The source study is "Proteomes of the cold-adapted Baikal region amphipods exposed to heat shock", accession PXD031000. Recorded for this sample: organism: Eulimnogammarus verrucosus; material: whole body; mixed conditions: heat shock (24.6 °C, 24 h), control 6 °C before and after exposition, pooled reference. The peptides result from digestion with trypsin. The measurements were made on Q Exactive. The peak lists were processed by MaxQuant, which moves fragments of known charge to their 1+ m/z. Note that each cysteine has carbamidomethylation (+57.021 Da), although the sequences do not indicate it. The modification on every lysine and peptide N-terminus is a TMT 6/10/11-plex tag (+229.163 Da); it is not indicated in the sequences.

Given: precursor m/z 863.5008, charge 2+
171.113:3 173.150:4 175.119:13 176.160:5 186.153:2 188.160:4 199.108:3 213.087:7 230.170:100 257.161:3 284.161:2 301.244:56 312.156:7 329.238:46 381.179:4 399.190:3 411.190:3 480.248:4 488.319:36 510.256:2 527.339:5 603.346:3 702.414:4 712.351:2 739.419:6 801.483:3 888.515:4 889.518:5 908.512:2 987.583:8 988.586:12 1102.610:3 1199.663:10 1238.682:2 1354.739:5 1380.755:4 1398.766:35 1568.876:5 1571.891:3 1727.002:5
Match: VPTPDVSVVDLTVR (99%)
Mods: only the fixed ones; Molecular formula: C74[13C]4H133N18[15N]O24; Calculated monoisotopic mass: 1724.9875 Da; Matched intensity: 76%; Bond coverage: 10 of 13; Neutral mass: 1724.987 Da; Order not fixed by the main ion series: P2-T3, L11-V13
Explained peaks: y(1) +R = 175.119 | y(4) +LTV = 488.319 | y(5) +D = 603.346 | y(6) +V = 702.414 | y(7) +V = 801.483 | y(8) +S = 888.515 | y(9) +V = 987.583 | y(10) +D = 1102.610 | y(11) +P = 1199.663 | b(1) +V = 329.238 | b(3) +PT = 527.339 | b(5) +PD = 739.419 | b(10) = 1238.682 | y(2)-NH3 = 257.161 | a(1) = 301.244 | internal-PT-CO = 171.113 | internal-PT = 199.108 | internal-PD = 213.087 | internal-PDV = 312.156 | internal-PDVS = 399.190 | internal-PTPD = 411.190 | internal-PTPDV = 510.256 | whole tag = 230.170